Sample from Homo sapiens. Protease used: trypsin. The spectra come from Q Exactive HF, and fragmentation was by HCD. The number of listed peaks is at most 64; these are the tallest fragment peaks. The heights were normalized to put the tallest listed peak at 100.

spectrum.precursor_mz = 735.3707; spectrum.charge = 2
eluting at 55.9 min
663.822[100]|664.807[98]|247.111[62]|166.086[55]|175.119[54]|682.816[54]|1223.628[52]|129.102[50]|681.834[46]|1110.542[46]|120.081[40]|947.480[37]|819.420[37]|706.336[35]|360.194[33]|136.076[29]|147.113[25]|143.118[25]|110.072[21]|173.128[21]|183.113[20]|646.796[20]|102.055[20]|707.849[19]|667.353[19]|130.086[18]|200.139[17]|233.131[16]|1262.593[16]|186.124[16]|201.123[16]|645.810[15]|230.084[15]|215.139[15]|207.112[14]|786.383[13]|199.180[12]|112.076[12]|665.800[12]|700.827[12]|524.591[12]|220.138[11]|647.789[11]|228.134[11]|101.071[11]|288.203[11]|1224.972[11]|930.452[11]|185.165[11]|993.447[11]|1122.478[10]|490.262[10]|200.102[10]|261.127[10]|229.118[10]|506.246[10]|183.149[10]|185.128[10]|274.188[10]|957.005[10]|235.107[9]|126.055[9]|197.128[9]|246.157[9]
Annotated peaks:
imm(Q) 101.071
imm(E) 102.055
imm(Y) 136.076
y1 175.119
b2-CH4SO 183.113
b2 247.111
b3 360.194
y4 490.262
y6 706.336
y7 819.420
y8-NH3 930.452
y8 947.480
y9 1110.542
y10 1223.628
Possible peptides: {"VM(+15.99)LYQISEEVSR": "99%"}
Precursor error: +2.5 ppm
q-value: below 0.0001
Source protein: Caspase-8 (CASP8, Q14790)
Residues: 103-114
Observed mass: 1468.727 Da
Order not fixed by the main ion series: V1-M2, S7-E8, E9-S11